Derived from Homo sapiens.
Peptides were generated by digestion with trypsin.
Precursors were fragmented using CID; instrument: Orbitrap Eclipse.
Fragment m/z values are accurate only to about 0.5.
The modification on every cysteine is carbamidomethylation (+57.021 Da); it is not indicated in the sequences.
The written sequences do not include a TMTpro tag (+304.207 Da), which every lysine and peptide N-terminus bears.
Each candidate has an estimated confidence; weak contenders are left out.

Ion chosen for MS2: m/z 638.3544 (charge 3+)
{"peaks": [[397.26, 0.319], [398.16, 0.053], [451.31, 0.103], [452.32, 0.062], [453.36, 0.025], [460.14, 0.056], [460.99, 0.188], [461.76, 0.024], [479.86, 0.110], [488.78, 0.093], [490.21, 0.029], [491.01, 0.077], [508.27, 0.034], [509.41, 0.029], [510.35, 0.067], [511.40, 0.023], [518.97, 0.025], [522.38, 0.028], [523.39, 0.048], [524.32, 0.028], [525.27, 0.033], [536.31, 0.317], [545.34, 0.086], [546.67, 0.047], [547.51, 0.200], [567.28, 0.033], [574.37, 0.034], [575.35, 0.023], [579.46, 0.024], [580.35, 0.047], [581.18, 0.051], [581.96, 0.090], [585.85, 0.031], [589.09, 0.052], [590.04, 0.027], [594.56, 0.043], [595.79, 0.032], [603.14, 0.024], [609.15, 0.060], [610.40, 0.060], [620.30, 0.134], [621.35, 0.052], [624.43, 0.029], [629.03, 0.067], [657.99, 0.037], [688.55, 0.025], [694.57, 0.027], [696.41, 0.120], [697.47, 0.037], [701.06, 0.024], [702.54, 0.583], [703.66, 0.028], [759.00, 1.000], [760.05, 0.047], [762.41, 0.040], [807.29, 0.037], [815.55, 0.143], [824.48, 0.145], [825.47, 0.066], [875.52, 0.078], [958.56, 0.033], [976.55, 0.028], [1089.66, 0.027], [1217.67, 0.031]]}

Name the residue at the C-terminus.
Histidine [H].

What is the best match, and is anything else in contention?
DNIDITLQWLIQH
Confidence: 99%

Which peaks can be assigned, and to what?
397.26 -> y3, 398.16 -> y3 M+1, 479.86 -> b6-H2O++, 488.78 -> b6++, 510.35 -> y4, 511.40 -> y4 M+1, 536.31 -> b7-H2O++, 545.34 -> b7++, 696.41 -> y5, 697.47 -> y5 M+1, 702.54 -> b9++, 759.00 -> b10++, 762.41 -> b4, 815.55 -> b11++, 824.48 -> y6, 825.47 -> y6 M+1, 875.52 -> b5, 958.56 -> b6-H2O, 976.55 -> b6, 1089.66 -> b7, 1217.67 -> b8

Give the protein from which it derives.
ADP-ribosylation factor-like protein 8A (ARL8A, Q96BM9), residues 168 to 180 (not unique: other genes encoding it, 1).